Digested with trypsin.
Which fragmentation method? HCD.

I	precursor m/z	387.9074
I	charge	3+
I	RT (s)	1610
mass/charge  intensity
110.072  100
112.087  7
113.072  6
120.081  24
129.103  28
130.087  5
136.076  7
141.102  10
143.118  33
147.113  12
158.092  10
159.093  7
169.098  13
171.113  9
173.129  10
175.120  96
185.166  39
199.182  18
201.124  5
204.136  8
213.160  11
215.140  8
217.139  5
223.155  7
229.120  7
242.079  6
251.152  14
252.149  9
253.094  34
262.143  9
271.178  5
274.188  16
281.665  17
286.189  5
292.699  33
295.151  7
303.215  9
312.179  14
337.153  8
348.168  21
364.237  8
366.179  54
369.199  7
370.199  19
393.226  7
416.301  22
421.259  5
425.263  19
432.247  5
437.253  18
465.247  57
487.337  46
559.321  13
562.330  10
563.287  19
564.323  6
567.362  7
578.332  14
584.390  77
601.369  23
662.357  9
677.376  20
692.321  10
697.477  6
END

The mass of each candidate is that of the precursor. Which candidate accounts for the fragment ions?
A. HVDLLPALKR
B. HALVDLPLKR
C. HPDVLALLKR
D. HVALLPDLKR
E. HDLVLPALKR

Answer: E (HDLVLPALKR). The matched b and y ions number 9 for A, 4 for B, 3 for C, 4 for D and 11 for E.

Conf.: confident, 99%
Fragment assignments: 110.072 imm H; 175.120 y1; 584.390 y5; 465.247 b4; 366.179 b3; 487.337 y4; 185.166 internal-LV-CO; 253.094 b2; 292.699 y5 2+; 416.301 y3; 348.168 b3-H2O; 437.253 a4; 578.332 b5; 169.098 internal-PA; 213.160 internal-LV; 141.102 internal-PA-CO; 158.092 y1-NH3; 303.215 y2; 112.087 imm R-NH3; 229.120 internal-DL; 567.362 y5-NH3; 697.477 y6; 201.124 internal-DL-CO; 286.189 y2-NH3